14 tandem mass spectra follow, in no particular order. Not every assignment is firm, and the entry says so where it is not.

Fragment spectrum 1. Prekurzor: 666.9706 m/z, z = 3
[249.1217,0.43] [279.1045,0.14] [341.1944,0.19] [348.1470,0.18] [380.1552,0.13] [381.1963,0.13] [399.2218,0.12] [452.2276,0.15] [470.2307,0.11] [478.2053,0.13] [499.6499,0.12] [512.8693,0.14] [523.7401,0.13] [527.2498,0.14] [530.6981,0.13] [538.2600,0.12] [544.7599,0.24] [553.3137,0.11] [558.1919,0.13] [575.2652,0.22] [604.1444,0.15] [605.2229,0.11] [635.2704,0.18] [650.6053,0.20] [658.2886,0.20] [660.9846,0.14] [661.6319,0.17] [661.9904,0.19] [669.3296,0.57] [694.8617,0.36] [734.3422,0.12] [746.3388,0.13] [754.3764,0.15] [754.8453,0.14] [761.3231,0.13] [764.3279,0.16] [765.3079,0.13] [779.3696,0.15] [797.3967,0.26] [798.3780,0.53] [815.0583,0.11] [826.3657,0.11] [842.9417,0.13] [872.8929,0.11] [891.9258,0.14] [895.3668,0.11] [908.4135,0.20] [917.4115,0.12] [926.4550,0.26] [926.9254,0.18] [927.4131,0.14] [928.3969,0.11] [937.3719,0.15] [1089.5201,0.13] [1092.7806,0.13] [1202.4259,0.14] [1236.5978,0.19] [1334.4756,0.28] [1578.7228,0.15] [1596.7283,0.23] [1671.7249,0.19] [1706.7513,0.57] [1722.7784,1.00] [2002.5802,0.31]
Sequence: FEQSASNFYQQQAEGHK, 90%
Calculated mass: 1997.8868 Da; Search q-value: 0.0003; Taxon: Mus musculus
What each peak is: 1722.7784: y15, 669.3296: y6, 249.1217: a2, 797.3967: y7, 544.7599: y9++, 908.4135: y8-NH3, 341.1944: y3, 764.3279: b7, 452.2276: y4-H2O, 779.3696: y7-H2O, 917.4115: y16-H2O++, 470.2307: y4

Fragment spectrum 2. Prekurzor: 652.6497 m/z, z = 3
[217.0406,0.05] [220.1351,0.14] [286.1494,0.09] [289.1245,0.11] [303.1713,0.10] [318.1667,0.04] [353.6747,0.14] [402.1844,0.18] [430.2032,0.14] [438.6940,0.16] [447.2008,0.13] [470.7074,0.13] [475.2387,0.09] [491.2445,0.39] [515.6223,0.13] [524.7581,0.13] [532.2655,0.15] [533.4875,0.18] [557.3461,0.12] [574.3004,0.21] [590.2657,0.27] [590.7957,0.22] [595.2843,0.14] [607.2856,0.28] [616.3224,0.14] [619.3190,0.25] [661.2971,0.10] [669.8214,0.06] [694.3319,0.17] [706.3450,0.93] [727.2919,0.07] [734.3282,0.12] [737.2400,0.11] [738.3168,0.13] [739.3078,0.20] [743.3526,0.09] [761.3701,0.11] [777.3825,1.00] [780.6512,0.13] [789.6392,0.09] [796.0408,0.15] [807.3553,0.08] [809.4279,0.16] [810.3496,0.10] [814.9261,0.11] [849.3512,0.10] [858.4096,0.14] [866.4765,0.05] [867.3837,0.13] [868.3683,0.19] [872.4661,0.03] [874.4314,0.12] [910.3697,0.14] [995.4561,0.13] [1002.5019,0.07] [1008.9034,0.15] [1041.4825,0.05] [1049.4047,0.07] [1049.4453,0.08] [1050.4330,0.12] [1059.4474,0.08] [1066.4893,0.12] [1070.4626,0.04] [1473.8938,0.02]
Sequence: QHLNNMEAQLASQSTQR, 90%
Calculated mass: 1954.9279 Da; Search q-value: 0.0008; Taxon: Mus musculus
What each peak is: 777.3825: y7, 706.3450: y6, 607.2856: b5, 590.2657: b5-NH3, 619.3190: y5, 353.6747: y6++, 867.3837: b7, 1066.4893: b9, 849.3512: b7-H2O, 286.1494: y2-NH3, 475.2387: b4-H2O, 1049.4453: b9-NH3, 872.4661: y8-H2O

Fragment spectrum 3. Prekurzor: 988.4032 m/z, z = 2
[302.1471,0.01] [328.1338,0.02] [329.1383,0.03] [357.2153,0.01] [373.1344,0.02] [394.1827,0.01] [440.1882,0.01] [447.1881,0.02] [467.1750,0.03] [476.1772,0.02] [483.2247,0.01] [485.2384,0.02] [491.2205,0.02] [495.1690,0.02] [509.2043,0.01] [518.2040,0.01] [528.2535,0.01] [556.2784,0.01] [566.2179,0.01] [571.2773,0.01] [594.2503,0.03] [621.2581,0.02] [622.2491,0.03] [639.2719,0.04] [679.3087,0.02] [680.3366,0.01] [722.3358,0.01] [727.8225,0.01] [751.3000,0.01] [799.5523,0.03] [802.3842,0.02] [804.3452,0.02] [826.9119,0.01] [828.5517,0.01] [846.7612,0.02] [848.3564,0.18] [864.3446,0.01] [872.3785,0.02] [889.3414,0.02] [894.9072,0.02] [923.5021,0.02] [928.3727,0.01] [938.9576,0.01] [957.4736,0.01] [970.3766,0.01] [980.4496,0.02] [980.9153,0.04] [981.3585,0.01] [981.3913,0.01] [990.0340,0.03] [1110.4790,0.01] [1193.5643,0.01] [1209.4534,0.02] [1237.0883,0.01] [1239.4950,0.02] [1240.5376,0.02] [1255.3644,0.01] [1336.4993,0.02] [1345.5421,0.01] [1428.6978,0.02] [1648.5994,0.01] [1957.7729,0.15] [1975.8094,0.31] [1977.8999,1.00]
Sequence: QAEYFQDDMPESDMNR, 90%
Calculated mass: 1974.7724 Da; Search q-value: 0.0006; Taxon: Mus musculus
What each peak is: 848.3564: y7, 639.2719: b5, 622.2491: y5, 329.1383: b3, 1209.4534: y10, 621.2581: b5-H2O, 1336.4993: b11-H2O, 518.2040: y4-NH3, 751.3000: y6, 864.3446: b7-H2O

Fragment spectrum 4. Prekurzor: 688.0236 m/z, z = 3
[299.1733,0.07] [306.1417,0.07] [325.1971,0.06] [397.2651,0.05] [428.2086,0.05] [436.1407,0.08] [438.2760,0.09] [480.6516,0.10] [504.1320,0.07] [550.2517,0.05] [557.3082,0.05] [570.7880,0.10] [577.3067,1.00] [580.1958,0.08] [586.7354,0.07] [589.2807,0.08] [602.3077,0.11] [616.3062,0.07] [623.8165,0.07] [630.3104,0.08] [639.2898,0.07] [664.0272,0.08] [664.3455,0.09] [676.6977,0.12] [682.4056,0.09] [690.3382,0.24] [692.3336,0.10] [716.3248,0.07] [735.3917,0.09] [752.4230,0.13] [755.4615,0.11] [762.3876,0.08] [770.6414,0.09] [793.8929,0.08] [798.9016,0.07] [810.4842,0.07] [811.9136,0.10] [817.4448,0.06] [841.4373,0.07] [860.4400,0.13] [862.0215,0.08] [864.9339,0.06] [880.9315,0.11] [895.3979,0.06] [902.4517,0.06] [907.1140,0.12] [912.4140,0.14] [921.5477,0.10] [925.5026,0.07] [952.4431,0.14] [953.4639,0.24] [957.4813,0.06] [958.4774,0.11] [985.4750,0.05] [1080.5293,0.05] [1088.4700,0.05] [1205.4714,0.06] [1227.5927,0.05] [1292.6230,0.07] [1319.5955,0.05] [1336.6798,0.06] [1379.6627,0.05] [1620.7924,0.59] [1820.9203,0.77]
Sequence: LQTVLQSPDKPYDPTGFR, 99%
Calculated mass: 2061.0531 Da; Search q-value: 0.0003; Taxon: Mus musculus
What each peak is: 577.3067: y5, 1820.9203: y16, 1620.7924: y14, 690.3382: y12++, 952.4431: y8, 860.4400: y15++, 752.4230: b7-H2O, 692.3336: y6, 589.2807: y10-H2O++, 716.3248: int(PDKPYD), 1292.6230: y11, 306.1417: int(TGF), 902.4517: y16-NH3++, 1080.5293: y9, 1379.6627: y12, 428.2086: y7++

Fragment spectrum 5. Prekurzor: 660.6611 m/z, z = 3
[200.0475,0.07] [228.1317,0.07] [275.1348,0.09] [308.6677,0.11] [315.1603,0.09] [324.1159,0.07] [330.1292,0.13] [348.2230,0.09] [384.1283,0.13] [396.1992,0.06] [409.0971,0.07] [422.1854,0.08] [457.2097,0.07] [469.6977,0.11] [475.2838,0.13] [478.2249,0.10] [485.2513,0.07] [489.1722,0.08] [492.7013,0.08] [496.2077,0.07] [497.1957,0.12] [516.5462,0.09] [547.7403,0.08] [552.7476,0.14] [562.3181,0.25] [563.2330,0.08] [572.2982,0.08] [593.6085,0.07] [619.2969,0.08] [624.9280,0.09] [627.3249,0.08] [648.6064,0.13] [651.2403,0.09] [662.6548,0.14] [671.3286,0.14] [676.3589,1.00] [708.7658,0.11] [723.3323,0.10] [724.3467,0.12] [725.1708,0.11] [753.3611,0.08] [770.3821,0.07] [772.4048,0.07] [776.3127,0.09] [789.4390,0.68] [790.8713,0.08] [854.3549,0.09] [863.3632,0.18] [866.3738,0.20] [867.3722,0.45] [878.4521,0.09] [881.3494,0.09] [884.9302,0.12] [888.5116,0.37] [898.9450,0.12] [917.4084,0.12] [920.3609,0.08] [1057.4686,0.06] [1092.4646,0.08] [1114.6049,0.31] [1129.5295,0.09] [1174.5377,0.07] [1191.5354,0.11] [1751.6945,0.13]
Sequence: SKFDC(cam)LDPEVLNSQVTK, 90%
Calculated mass: 1978.9670 Da; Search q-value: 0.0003; Taxon: Mus musculus
What each peak is: 676.3589: y6, 789.4390: y7, 888.5116: y8, 1114.6049: y10, 562.3181: y5, 866.3738: b7, 475.2838: y4, 1191.5354: b10, 478.2249: b4, 753.3611: b13++, 1092.4646: b9, 772.4048: y7-NH3

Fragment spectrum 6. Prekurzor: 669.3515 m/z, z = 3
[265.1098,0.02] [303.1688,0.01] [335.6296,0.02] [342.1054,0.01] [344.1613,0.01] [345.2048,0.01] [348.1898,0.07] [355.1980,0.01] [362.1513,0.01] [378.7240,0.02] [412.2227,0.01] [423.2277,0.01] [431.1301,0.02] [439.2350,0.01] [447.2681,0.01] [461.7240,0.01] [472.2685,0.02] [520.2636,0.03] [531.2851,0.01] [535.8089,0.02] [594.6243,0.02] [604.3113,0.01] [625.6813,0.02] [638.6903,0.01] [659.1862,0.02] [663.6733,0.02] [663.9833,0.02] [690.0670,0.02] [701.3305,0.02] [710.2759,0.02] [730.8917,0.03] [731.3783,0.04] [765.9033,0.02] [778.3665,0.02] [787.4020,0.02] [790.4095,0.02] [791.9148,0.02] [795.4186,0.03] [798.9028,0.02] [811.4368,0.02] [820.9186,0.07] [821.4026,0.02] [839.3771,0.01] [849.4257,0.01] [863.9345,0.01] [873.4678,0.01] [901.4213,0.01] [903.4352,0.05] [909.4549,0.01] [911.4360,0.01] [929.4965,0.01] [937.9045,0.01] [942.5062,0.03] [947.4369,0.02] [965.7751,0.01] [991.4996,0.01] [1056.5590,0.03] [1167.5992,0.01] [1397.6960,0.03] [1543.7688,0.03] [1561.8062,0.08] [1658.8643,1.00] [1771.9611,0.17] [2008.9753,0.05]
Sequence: AYLPTYLQNWSPARPTK, 90%
Calculated mass: 2005.0421 Da; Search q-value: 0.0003; Taxon: Mus musculus
What each peak is: 1658.8643: y14, 1771.9611: y15, 1561.8062: y13, 348.1898: b3, 820.9186: y14-H2O++, 942.5062: y8, 730.8917: y12++, 1056.5590: y9, 520.2636: y9-NH3++, 378.7240: y7++, 663.6733: p-NH3+++, 1167.5992: y10-NH3

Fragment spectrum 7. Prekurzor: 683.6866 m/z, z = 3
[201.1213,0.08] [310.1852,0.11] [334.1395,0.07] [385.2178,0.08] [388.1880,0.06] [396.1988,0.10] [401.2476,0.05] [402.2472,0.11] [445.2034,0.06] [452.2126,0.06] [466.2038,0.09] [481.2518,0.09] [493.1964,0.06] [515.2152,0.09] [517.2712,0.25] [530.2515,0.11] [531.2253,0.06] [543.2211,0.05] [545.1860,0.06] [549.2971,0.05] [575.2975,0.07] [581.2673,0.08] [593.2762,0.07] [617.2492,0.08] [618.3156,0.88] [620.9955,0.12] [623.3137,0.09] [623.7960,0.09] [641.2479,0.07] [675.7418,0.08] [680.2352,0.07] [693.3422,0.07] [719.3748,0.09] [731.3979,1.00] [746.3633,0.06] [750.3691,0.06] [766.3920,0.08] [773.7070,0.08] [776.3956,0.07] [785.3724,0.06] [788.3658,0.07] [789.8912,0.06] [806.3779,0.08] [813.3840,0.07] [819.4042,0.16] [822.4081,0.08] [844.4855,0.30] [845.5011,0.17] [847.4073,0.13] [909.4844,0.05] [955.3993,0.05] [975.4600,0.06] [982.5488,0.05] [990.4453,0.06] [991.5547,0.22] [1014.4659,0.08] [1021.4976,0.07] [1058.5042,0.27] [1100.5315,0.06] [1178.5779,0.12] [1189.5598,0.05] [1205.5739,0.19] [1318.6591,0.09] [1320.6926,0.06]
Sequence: GQYIHFTPNFLLTDNLR, 99%
Calculated mass: 2048.0480 Da; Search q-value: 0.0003
What each peak is: 731.3979: y6, 618.3156: y5, 844.4855: y7, 1058.5042: b9, 517.2712: y4, 991.5547: y8, 1205.5739: b10, 847.4073: b7, 402.2472: y3, 1318.6591: b11, 385.2178: y3-NH3, 445.2034: b4-NH3, 746.3633: b6

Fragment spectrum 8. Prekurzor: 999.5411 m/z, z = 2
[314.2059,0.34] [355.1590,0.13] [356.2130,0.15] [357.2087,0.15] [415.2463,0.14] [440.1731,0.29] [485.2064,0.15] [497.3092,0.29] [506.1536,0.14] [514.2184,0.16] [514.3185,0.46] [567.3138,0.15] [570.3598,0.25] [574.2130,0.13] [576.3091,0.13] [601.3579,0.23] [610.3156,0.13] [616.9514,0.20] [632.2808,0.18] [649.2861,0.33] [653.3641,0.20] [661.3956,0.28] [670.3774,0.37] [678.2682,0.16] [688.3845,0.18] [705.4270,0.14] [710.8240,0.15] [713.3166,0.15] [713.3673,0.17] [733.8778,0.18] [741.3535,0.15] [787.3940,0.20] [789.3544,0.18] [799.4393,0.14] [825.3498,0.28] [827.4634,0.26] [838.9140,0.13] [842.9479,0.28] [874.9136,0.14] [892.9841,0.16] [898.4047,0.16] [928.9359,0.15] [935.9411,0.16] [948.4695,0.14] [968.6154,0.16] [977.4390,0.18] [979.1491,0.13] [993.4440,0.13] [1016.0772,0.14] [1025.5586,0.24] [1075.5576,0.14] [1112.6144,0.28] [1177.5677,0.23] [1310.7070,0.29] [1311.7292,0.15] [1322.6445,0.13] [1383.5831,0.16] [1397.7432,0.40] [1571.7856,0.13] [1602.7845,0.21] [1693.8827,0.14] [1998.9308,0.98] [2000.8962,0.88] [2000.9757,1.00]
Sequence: TLVLSSSPTSPTQEPLAAAK, 90%
Calculated mass: 1997.0681 Da; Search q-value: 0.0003; Taxon: Mus musculus
What each peak is: 514.3185: b5, 1397.7432: y14, 670.3774: b7-H2O, 314.2059: b3, 1310.7070: y13, 1112.6144: y11, 842.9479: y17++, 827.4634: y8, 570.3598: y6, 1025.5586: y10, 601.3579: b6, 688.3845: b7, 733.8778: y15-H2O++, 355.1590: int(QEP), 1571.7856: y16

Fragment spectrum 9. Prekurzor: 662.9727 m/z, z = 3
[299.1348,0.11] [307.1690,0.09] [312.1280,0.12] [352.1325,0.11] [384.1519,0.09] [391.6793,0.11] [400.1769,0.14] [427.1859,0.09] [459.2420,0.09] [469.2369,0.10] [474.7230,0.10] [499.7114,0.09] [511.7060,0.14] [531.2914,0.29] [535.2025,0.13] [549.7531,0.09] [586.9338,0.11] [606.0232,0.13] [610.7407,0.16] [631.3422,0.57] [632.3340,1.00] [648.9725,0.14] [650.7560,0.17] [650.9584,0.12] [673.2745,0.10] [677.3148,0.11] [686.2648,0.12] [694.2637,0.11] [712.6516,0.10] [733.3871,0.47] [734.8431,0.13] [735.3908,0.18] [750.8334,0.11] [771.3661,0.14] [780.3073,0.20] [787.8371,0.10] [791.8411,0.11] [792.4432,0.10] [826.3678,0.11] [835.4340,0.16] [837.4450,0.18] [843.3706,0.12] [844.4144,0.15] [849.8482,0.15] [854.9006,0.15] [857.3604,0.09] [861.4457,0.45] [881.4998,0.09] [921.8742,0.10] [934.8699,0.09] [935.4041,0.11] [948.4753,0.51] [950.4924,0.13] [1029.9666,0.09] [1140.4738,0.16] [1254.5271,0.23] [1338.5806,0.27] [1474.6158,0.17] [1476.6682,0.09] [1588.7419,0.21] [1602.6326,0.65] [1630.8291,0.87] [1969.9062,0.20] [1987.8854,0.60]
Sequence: NFHIHC(cam)MWQTTLDQR, 90%
Calculated mass: 1985.8989 Da; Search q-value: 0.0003; Taxon: Mus musculus
What each peak is: 632.3340: y5, 733.3871: y6, 861.4457: y7, 531.2914: y4, 1254.5271: b9, 1588.7419: y12, 844.4144: y7-NH3

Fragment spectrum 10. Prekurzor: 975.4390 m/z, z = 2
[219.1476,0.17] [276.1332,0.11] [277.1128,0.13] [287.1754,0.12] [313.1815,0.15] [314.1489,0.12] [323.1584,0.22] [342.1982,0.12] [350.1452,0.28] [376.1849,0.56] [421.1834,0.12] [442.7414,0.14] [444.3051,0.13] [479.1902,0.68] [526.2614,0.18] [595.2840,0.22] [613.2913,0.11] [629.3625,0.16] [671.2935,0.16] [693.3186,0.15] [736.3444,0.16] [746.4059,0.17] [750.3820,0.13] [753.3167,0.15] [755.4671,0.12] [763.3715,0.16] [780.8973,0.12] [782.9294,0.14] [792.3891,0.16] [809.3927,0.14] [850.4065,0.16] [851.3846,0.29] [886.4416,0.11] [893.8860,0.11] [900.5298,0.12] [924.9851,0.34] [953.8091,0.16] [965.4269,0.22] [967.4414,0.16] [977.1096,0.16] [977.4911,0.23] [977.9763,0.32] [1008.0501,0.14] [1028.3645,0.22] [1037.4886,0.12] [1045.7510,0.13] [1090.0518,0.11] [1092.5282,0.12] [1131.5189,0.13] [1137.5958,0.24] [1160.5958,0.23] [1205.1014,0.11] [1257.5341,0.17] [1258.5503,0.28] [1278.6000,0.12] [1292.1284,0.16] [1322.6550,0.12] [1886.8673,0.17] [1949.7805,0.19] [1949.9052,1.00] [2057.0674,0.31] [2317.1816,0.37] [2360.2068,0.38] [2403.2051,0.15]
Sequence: YWELTYEDC(cam)MDLLAK, 90%
Calculated mass: 1948.8587 Da; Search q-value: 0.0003; Taxon: Mus musculus
What each peak is: 479.1902: b3, 350.1452: b2, 965.4269: y8, 1257.5341: y10, 850.4065: y7, 736.3444: y12++, 671.2935: y11-NH3++, 693.3186: b5, 444.3051: y4, 893.8860: y14++

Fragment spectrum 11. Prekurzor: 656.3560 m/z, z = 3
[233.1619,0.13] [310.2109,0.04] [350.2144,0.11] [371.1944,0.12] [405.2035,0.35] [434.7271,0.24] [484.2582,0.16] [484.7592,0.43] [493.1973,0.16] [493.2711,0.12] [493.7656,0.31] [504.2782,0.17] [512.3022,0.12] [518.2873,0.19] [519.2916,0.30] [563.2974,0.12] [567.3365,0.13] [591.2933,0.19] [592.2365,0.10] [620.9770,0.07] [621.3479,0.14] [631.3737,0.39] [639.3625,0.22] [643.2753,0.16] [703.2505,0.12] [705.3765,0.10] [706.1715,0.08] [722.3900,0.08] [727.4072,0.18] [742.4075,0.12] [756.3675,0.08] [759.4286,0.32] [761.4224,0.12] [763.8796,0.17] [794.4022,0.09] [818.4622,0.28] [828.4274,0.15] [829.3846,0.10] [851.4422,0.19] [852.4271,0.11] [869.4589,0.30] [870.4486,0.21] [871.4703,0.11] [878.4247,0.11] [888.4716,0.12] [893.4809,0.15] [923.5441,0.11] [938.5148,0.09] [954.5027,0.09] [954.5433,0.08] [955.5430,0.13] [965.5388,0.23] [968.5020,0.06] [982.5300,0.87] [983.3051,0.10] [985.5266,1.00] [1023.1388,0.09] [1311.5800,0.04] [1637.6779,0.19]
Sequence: FLLHQETLPEQLLTER, 99%
Calculated mass: 1966.0524 Da; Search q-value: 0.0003; Taxon: Mus musculus
What each peak is: 985.5266: y8, 982.5300: b8, 484.7592: y8-NH3++, 631.3737: y5, 405.2035: y3, 759.4286: y6, 869.4589: b7, 639.3625: b5, 870.4486: y7-H2O, 851.4422: b7-H2O, 518.2873: y4, 484.2582: y8-H2O++, 621.3479: b5-H2O, 233.1619: a2, 742.4075: y6-NH3, 493.2711: y8++, 888.4716: y7, 852.4271: b7-NH3, 968.5020: y8-NH3

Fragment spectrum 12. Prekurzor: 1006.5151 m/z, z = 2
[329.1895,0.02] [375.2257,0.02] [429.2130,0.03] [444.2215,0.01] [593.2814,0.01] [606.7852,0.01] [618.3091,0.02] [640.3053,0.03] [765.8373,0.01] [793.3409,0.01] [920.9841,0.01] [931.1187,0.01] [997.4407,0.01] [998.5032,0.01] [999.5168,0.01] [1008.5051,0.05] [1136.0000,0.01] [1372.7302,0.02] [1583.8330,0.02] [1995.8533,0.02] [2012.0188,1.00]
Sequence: GNKEPNPMVQLSVQDVTR, 60%
What each peak is: 2012.0188: p, 640.3053: b6, 429.2130: b4, 618.3091: y5, 1372.7302: y12, 1583.8330: y14, 920.9841: y16++

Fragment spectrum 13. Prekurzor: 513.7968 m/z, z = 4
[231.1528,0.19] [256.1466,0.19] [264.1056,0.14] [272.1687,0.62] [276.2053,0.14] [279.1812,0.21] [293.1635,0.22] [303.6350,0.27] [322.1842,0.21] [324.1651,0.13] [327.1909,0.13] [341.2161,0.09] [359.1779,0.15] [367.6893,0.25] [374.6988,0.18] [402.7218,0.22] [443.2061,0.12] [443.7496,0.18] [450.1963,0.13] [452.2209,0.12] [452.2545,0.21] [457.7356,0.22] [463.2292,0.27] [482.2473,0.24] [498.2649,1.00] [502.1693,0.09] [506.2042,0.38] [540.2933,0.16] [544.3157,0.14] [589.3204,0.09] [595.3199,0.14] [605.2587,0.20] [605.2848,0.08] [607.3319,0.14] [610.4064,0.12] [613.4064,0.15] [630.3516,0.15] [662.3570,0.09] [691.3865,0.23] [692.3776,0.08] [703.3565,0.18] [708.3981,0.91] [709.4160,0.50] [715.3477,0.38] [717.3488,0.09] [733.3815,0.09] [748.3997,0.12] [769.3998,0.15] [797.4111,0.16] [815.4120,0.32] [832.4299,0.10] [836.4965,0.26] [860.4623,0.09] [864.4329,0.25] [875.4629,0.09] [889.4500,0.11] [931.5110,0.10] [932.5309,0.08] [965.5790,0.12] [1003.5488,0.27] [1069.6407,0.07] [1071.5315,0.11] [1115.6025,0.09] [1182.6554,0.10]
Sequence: KVSHHSGVVALTKPIPEPR, 99%
Calculated mass: 2051.1640 Da; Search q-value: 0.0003; Taxon: Mus musculus
What each peak is: 498.2649: y4, 708.3981: y6, 272.1687: y2, 815.4120: b8-NH3, 836.4965: y7, 691.3865: y6-NH3, 452.2545: b4, 324.1651: int(VSH), 832.4299: b8, 931.5110: b9, 589.3204: b5, 733.3815: b7

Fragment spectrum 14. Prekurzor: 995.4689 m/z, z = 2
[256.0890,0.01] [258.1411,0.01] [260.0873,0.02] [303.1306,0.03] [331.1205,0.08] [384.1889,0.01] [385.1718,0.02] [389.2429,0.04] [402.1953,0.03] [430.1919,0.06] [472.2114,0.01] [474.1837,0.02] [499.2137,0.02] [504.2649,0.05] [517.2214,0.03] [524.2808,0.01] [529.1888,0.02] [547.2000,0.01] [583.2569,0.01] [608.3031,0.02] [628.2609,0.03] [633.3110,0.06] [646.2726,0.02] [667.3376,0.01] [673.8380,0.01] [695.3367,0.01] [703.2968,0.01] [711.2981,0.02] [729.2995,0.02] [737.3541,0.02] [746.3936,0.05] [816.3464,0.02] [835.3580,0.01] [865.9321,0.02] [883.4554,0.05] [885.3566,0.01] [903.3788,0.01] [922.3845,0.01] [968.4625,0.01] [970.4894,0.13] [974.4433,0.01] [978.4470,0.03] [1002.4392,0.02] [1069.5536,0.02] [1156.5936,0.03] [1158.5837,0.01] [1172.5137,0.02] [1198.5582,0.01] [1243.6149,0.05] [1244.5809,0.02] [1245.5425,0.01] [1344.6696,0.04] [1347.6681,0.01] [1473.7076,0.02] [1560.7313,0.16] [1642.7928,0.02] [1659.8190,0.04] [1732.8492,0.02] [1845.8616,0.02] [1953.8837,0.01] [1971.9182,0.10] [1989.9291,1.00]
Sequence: GSDAVSETSSVSHIEDLEK, 99%
Calculated mass: 1988.9175 Da; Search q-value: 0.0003; Taxon: Mus musculus
What each peak is: 1989.9291: p, 1560.7313: y14, 970.4894: y8, 331.1205: b4, 633.3110: y5, 430.1919: b5, 1243.6149: y11, 746.3936: y6, 883.4554: y7, 504.2649: y4, 1344.6696: y12, 1659.8190: y15, 389.2429: y3, 402.1953: a5, 628.2609: b7-H2O, 517.2214: b6, 1156.5936: y10, 303.1306: a4, 865.9321: y16++, 1642.7928: y15-NH3, 729.2995: b8-H2O, 737.3541: y13++, 1002.4392: b11-H2O, 646.2726: b7, 260.0873: b3, 1069.5536: y9, 499.2137: b6-H2O, 1845.8616: y17, 1473.7076: y13, 816.3464: b9-H2O, 903.3788: b10-H2O, 258.1411: y2-H2O

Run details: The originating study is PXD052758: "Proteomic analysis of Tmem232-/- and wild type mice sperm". This one is from Mus musculus. Proteolysis: trypsin. Spectra from timsTOF Pro. Fragment m/z values are singly charged equivalents where a charge could be assigned, and as recorded otherwise.